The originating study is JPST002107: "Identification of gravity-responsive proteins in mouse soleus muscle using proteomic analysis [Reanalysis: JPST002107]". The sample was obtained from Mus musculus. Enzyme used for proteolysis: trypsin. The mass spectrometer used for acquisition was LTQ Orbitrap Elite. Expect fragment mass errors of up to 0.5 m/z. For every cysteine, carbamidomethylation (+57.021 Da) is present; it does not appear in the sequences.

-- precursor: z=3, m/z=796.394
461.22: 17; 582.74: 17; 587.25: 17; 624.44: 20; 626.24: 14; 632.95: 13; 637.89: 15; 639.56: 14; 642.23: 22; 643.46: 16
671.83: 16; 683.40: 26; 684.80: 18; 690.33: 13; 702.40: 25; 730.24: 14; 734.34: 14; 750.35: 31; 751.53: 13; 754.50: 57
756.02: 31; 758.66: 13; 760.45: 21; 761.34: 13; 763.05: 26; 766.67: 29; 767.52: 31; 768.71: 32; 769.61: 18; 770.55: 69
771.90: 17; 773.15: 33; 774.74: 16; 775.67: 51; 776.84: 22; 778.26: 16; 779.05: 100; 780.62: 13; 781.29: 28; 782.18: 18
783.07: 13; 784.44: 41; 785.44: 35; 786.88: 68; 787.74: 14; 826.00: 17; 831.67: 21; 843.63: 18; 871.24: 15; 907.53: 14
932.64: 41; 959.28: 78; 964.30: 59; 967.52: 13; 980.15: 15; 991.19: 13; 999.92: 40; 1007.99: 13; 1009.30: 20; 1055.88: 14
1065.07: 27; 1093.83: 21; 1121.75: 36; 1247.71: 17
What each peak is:
461.22,y5+
702.40,y7+
831.67,y8+
932.64,y9+
1247.71,y12+
642.23,b5+
770.55,b6+
779.05,b13++
843.63,b14++
907.53,b15++
964.30,b16++
999.92,b17++
624.44,y12++ or b5-H2O+
671.83,b11++ or y13-H2O++
Possible identities:
1. [Carbamyl]-ENKNLQQEISDLTEQIAEGGK | 75%
2. ENK[Carbamyl]NLQQEISDLTEQIAEGGK | 10%
Positional isomers that this scan does not fully resolve.
Neutral mass: 2386.160 Da